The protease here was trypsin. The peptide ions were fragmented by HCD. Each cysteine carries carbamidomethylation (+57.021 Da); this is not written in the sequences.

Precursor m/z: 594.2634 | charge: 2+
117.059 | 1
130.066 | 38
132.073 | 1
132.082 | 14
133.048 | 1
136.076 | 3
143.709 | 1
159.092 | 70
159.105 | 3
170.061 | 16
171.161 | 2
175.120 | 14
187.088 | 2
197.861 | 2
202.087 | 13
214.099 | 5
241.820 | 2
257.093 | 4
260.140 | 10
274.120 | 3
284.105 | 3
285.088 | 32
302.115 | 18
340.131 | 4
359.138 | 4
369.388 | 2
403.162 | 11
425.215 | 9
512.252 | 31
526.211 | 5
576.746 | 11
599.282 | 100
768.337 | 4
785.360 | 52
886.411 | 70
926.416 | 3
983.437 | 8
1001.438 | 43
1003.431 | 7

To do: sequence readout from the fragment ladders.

A neutral mass of 1186.512 Da follows from the precursor at m/z 594.2634 with charge 2+.

y series, read from the C-terminus, starting from water plus a proton (19.018):
y1 175.120: +156.102 = R
y3 425.215: +250.095 = a gap, perhaps S + Y
y4 512.252: +87.037 = S
y5 599.282: +87.030 = S
y6 785.360: +186.078 = W
y7 886.411: +101.051 = T
y8 1001.438: +115.027 = maybe D
Subtract the last y ion from the whole peptide (MH+): 186.08 = W

b ladder, read from the N-terminal end, beginning with a proton (1.007):
b2 302.115: +301.108 = a gap, perhaps D + W
b3 403.162: +101.047 = T

Together the steps give W<115.027>TWSS<250.095>R, with each open stretch written as its mass.

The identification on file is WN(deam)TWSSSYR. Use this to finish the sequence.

115.027: N(deam), 115.027 by calculation
250.095: SY, 250.095 by calculation
Total: 1186.504 Da calculated, 1186.512 Da from the precursor.

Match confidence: very high
Fragment annotation:
* 136.076 = Y immonium
* 159.092 = W immonium
* 175.120 = y1
* 274.120 = a2
* 284.105 = b2-H2O
* 285.088 = b2-NH3
* 302.115 = b2
* 403.162 = b3
* 425.215 = y3
* 512.252 = y4
* 599.282 = y5
* 768.337 = y6-NH3
* 785.360 = y6
* 886.411 = y7
* 1001.438 = y8